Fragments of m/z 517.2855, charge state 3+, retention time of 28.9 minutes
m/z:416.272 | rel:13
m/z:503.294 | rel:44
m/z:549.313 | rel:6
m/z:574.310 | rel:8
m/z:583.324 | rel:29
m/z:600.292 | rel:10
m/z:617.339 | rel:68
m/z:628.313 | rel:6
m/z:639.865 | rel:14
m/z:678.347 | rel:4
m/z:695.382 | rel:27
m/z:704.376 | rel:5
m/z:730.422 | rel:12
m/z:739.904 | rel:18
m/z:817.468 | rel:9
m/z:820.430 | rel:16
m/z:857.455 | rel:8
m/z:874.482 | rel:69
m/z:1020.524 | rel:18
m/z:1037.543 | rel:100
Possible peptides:
1. AAELKYGSLNSLQR - firm
Mods: none; Formula: C67H112N20O22; Calculated monoisotopic mass: 1548.8260 Da; Share of listed intensity explained: 94%; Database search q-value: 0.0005; Precursor neutral mass: 1548.835 Da; Residues the ladder does not order: L12-R14
Fragment matches: 416.272 y3; 503.294 y4; 617.339 y5; 730.422 y6; 817.468 y7; 874.482 y8; 1037.543 y9; 583.324 y10++; 639.865 y11++; 704.376 y12++; 739.904 y13++; 820.430 b8; 857.455 y8-NH3; 1020.524 y9-NH3; 574.310 y10-H2O++; 695.382 y12-H2O++

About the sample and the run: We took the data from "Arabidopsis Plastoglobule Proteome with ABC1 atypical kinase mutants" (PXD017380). Sample source (organism): Arabidopsis thaliana. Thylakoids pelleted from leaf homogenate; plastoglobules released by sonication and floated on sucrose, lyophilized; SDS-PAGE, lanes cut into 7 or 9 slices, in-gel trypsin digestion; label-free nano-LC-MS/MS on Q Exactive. Recorded for this sample: strain: Col-0; time: 2.5 weeks growth; medium: soil, 16 hour photoperiod. Digestion: trypsin. The instrument in this experiment was Q Exactive.